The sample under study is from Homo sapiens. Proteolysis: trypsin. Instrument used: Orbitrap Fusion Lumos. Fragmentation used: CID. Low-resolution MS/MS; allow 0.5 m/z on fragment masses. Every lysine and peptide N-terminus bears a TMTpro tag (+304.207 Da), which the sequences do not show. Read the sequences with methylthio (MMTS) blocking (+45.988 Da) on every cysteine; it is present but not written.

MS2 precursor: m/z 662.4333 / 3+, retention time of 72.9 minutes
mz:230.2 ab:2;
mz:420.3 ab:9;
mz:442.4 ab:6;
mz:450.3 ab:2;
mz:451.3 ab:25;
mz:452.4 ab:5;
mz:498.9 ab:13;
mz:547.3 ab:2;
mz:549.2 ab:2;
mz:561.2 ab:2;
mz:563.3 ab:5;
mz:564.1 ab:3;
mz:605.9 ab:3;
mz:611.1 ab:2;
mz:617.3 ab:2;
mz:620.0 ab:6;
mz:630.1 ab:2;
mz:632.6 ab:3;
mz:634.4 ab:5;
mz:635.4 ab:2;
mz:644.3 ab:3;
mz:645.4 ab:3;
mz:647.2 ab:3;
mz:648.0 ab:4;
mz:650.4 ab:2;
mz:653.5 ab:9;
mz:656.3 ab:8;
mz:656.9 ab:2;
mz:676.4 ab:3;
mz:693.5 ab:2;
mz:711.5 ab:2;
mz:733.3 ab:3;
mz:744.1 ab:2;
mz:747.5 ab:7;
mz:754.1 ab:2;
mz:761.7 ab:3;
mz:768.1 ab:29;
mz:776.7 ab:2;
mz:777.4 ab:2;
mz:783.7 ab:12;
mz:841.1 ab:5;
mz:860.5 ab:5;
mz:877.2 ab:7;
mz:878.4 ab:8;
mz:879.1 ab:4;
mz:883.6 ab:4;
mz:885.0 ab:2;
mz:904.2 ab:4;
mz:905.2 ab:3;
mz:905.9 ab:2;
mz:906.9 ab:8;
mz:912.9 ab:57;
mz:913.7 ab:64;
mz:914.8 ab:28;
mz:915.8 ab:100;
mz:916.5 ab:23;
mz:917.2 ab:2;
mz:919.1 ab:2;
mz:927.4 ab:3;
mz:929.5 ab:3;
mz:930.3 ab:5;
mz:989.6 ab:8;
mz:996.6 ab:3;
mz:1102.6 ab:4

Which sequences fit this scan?
EISLLKELK
Confidence: high, 99%

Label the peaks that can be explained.
b8^2 = 768.1, y1 = 451.3, b4 = 747.5, y5^2 = 620.0, b3 = 634.4, y1 isotope = 452.4, b5 = 860.5, y8^2 = 776.7, b3 isotope = 635.4, y3 = 693.5

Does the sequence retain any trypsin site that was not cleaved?
1 missed: after K6.